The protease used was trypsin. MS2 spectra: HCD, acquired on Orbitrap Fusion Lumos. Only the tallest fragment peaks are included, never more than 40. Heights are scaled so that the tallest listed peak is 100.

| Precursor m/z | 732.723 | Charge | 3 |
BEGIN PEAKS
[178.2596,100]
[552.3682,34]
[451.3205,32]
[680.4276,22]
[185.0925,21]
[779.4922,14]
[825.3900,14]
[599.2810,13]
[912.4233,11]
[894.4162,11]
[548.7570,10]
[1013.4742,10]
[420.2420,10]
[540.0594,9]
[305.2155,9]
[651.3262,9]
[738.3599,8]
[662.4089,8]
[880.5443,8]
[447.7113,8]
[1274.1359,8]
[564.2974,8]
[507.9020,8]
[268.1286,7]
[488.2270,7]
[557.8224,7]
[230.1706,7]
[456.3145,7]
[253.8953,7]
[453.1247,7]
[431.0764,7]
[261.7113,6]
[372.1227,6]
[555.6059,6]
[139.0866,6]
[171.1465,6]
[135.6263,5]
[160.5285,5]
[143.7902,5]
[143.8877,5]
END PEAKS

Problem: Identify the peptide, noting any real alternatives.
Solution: {"(+304.21)-DGSSSSSTTTTTVQTK(+304.21)": "confident, 99%"}

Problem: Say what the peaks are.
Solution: 451.3205 y1, 552.3682 y2, 680.4276 y3, 779.4922 y4, 880.5443 y5, 420.2420 b1, 564.2974 b3, 651.3262 b4, 738.3599 b5, 825.3900 b6, 912.4233 b7, 1013.4742 b8, 894.4162 b7-18, 305.2155 intact tag

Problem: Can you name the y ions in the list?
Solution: y1, y2, y3, y4 and y5.

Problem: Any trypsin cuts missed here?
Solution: None present.